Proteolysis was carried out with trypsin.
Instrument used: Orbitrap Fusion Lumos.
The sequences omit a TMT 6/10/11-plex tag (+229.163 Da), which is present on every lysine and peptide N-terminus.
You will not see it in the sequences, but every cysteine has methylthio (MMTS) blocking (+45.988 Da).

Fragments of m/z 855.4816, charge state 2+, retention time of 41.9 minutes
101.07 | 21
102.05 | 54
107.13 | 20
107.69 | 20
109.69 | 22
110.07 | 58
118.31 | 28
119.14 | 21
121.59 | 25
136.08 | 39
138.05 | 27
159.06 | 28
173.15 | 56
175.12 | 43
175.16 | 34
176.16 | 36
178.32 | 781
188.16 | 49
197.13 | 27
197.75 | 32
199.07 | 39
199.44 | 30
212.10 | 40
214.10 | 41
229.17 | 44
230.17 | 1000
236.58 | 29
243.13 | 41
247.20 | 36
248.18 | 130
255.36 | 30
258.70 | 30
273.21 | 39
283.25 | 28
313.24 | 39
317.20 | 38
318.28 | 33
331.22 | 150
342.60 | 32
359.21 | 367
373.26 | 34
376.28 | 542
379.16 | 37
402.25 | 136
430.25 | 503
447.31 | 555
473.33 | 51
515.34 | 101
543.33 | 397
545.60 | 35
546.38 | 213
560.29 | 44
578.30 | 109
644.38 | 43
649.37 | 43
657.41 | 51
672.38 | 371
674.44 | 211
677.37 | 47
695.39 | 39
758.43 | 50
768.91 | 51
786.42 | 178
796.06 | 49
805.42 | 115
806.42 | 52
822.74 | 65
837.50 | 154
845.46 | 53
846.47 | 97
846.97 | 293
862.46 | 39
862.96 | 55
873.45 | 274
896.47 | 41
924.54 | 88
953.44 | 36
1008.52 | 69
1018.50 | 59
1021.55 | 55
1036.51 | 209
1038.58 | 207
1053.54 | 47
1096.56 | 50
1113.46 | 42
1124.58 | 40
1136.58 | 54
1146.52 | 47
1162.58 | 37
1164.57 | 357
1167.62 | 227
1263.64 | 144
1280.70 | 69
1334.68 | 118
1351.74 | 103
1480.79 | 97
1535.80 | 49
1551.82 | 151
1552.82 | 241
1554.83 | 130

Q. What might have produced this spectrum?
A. EAIENSYQVAK [almost certain]

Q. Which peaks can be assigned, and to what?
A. Imm-Q at 101.07 | Imm-E at 102.05 | Imm-Y at 136.08 | intact tag at 230.17 | int. IE at 243.13 | a1 at 331.22 | b1 at 359.21 | y1 at 376.28 | int. SYQ at 379.16 | a2 at 402.25 | b2 at 430.25 | y2 at 447.31 | a3 at 515.34 | b3 at 543.33 | y3 at 546.38 | a4 at 644.38 | y4-NH3 at 657.41 | b4 at 672.38 | y4 at 674.44 | a5 at 758.43 | b5 at 786.42 | y5 at 837.50 | a6 at 845.46 | p-H2O 2+ at 846.47 | p-NH3 2+ at 846.97 | b6 at 873.45 | y6 at 924.54 | a7 at 1008.52 | b7-H2O at 1018.50 | y7-NH3 at 1021.55 | b7 at 1036.51 | y7 at 1038.58 | a8 at 1136.58 | b8 at 1164.57 | y8 at 1167.62 | b9 at 1263.64 | y9 at 1280.70 | b10 at 1334.68 | y10 at 1351.74